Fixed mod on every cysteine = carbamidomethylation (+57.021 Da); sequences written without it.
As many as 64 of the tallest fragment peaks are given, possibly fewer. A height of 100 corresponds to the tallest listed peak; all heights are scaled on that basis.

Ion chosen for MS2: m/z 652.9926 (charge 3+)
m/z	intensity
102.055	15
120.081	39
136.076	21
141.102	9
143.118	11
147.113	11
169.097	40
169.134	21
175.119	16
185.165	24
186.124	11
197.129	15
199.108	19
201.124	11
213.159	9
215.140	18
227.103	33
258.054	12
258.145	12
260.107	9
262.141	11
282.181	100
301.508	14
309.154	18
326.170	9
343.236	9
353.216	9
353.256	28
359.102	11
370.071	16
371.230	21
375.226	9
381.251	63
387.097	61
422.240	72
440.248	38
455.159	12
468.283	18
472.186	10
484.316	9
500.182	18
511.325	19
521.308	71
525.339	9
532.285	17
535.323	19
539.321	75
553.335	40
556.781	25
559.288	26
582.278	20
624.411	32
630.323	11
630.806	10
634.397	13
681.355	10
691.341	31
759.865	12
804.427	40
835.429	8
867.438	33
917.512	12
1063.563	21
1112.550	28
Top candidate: LVPEVCFPEQFHDALR
Confidence: 90%
Calculated monoisotopic mass: 1955.9564 Da
Mass error: -0.2 ppm
Share of listed intensity explained: 13%
Bonds covered: 5 of 15
Residues the ladder does not order: L1-V2, P3-E4, V5-C6, P8-L15
Peak annotations: 102.055: immonium E, 120.081: immonium F, 175.119: y1, 185.165: a2, 213.159: b2, 556.781: y9^2+, 582.278: y14^3+, 630.323: y10^2+, 759.865: y12^2+, 1112.550: y9

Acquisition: Automated in-StageTip (PreOmics iST) lysis, reduction and alkylation at 95 °C, trypsin/LysC digestion; eukaryotic peptides fractionated into 8 high-pH reversed-phase fractions; nanoLC on uPAC micropillar columns, label-free DDA on Q Exactive HF-X. Sample conditions: organism: Gallus gallus; fraction: high-pH fraction 7. Protease: trypsin. Fragmentation type: HCD.